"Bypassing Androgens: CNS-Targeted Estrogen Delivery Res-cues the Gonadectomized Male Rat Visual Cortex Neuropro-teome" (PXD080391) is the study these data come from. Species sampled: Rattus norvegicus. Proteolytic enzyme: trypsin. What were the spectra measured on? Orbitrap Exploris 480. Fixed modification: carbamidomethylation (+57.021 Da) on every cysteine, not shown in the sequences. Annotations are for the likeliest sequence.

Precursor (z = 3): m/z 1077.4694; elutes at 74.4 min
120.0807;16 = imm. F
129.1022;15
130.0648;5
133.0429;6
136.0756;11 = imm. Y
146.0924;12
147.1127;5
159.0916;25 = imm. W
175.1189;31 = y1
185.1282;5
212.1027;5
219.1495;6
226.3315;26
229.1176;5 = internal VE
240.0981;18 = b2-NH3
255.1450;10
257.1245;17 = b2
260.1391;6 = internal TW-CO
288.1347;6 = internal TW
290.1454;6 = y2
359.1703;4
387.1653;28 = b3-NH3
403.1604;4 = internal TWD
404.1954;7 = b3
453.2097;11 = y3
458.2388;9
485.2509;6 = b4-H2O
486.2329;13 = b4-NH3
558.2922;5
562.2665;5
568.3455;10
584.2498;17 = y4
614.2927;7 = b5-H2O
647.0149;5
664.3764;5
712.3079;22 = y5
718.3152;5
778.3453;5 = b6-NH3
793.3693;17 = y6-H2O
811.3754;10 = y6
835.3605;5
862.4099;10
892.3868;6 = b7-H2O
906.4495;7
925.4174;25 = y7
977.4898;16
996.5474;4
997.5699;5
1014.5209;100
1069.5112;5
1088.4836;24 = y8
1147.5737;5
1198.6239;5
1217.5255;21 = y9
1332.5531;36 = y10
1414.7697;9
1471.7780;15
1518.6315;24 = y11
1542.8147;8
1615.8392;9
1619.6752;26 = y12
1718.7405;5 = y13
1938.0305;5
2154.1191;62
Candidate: QQFVEYDKNSDGTVTWDEYNVQMYDR - 99%
PTMs: none
Error: -2.2 ppm
Share of listed intensity explained: 52%
Cleavages seen: 15 of 25
Protein's organism: Rattus norvegicus
Neutral mass: 3229.386 Da
Likely co-fragmented peptide: SFCSMAGPNLIAIGSSESAQK [z=2] - y1 147.1127, y9 906.4495, y10 977.4898, y15 1471.7780, y16 1542.8147